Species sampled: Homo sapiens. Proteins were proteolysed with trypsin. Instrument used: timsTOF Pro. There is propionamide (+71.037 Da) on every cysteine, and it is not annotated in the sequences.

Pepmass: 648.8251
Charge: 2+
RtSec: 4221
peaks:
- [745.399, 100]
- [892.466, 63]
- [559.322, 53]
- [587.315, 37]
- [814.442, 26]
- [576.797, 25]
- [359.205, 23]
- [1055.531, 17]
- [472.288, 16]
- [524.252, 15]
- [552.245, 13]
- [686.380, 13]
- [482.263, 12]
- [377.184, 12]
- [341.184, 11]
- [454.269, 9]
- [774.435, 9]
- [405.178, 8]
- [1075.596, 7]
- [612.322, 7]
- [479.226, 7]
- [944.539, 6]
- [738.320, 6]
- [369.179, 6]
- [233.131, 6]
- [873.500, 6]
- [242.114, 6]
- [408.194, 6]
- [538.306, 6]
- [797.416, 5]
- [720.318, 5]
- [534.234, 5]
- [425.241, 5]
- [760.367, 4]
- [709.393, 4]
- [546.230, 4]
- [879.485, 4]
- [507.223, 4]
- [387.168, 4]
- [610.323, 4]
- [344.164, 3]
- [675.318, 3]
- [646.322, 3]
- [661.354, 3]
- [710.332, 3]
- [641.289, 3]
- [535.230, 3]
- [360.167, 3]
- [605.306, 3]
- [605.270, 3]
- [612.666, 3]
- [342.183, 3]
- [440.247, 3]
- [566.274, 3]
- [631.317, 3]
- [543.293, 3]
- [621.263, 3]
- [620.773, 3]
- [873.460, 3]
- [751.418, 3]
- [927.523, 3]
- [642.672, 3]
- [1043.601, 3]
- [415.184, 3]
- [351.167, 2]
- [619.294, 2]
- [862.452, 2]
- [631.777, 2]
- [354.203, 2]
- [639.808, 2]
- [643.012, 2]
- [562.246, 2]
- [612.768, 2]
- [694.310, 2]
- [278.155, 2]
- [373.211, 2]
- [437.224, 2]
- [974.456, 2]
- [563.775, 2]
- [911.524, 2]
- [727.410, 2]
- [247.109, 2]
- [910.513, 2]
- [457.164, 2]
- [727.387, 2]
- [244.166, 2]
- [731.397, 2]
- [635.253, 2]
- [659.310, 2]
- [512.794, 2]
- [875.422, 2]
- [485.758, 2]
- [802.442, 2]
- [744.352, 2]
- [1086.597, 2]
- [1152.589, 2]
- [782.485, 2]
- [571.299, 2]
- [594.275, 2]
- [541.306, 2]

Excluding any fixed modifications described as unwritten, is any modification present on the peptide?
No, none to report.

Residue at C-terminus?
R (arginine).

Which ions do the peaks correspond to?
y3 +PSR at 359.205 | y4 +L at 472.288 | y5 +S at 559.322 | y6 +W at 745.399 | y7 +F at 892.466 | y8 +Y at 1055.531 | y9 +P at 1152.589 | y9 2+ at 576.797 | y10 2+ +G at 605.306 | b3 +SGP at 242.114 | b4 +Y at 405.178 | b5 +F at 552.245 | b6 +W at 738.320 | y5-H2O at 541.306 | y6-H2O at 727.387 | b4-H2O at 387.168 | b5-H2O at 534.234 | b6-H2O at 720.318 | a4 at 377.184 | a5 at 524.252 | a6 at 710.332 | int PYF at 408.194 | int PYFW at 594.275

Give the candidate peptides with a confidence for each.
SGPYFWSLPSR, 99%

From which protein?
Basement membrane-specific heparan sulfate proteoglycan core protein (HSPG2, P98160), residues 986 to 996.

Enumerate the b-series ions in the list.
b3, b4, b5 and b6.